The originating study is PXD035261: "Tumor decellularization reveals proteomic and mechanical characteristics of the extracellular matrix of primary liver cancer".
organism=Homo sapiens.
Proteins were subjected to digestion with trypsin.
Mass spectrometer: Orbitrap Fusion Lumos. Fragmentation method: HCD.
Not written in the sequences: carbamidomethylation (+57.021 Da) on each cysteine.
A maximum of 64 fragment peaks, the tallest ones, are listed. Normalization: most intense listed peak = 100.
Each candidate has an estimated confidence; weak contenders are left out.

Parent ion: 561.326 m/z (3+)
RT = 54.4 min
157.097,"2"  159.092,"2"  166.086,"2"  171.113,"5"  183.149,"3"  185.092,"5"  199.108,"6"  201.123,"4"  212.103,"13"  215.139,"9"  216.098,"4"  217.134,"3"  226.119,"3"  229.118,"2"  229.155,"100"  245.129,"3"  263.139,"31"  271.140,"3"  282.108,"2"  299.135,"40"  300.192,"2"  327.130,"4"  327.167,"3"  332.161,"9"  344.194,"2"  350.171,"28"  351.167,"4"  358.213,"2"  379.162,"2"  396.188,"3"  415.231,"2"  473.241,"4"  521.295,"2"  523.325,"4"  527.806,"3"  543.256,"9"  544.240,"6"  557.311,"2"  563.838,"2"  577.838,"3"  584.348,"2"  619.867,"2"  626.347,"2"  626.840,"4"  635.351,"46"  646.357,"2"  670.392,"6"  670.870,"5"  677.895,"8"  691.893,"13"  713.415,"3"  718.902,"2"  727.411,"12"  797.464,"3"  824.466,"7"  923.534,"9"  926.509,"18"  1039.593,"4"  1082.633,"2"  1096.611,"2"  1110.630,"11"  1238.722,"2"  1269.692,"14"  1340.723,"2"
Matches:
- TNKPSRLPFLDIAPL | 0.99
Chemical formula: C78H128N20O21 | Explained intensity: 46% | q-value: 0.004 | Protein: Collagen alpha-2(I) chain (COL1A2, P08123) | Species: Homo sapiens | Observed mass: 1680.956 Da | Specificity: one end was not made by the enzyme
Ions assigned: 229.155 -> y2; 635.351 -> b11 2+; 1269.692 -> b11; 691.893 -> b12 2+; 727.411 -> b13 2+; 185.092 -> int. PS; 473.241 -> int. PFLD; 216.098 -> b2; 201.123 -> int. LD-CO; 626.840 -> b11-NH3 2+; 245.129 -> int. PF; 797.464 -> b7; 577.838 -> b10 2+; 217.134 -> int. PF-CO; 327.167 -> b3-NH3; 300.192 -> y3; 229.118 -> int. LD; 521.295 -> b9 2+; 626.347 -> b11-H2O 2+; 358.213 -> int. LPF; 344.194 -> b3; 718.902 -> b13-NH3 2+; 157.097 -> int. PS-CO